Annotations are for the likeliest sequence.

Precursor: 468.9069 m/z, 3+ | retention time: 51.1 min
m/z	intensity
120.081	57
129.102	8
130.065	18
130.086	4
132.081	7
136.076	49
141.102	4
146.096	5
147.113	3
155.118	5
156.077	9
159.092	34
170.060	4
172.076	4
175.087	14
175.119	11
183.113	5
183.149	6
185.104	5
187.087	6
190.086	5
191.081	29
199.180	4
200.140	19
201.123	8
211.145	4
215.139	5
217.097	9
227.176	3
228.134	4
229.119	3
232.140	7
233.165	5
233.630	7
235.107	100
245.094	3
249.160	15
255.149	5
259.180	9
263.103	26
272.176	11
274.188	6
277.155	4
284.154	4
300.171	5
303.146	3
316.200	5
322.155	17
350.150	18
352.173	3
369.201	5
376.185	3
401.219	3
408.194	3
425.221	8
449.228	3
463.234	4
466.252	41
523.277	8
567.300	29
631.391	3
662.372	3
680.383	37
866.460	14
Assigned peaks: y1 +R (175.12), y2 +G (232.14), y3 +H (369.20), y3^2 (185.10), y4 +P (466.25), y4^2 (233.63), y5 +T (567.30), y5^2 (284.15), y6 +L (680.38), y7 +W (866.46), b2 +DF (263.10), b3 +I (376.19), y3-17 (352.17), y4-17 (449.23), y6-18 (662.37), y7-17^2 (425.22), b2-18 (245.09), a2 (235.11), precursor-17^3 (463.23), int(LT) (215.14), int(IY-28) (249.16), int(WL-28) (272.18), int(IY) (277.16), int(WL) (300.17), int(YW-28) (322.16), int(YW) (350.15), int(WLT) (401.22), immonium F (120.08), immonium Y (136.08), immonium W (159.09)
Top hit: DFIYWLTPHGR
Probability correct: 0.99
Competing matches: none in contention
PTMs: none
Formula: C68H93N17O16
Calculated monoisotopic mass: 1403.6986 Da
Intensity explained: 69%
Bonds covered: 9 of 10
Protein's organism: Mus musculus
Measured neutral mass: 1403.699 Da
Peptide ends: one end was not made by the enzyme
Residues whose order the peaks leave open: D1-F2

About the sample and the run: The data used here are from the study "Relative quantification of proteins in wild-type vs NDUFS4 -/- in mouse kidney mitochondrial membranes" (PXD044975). Material from Mus musculus was analysed. The protease here was trypsin. MS/MS on Q Exactive HF, fragmentation by HCD.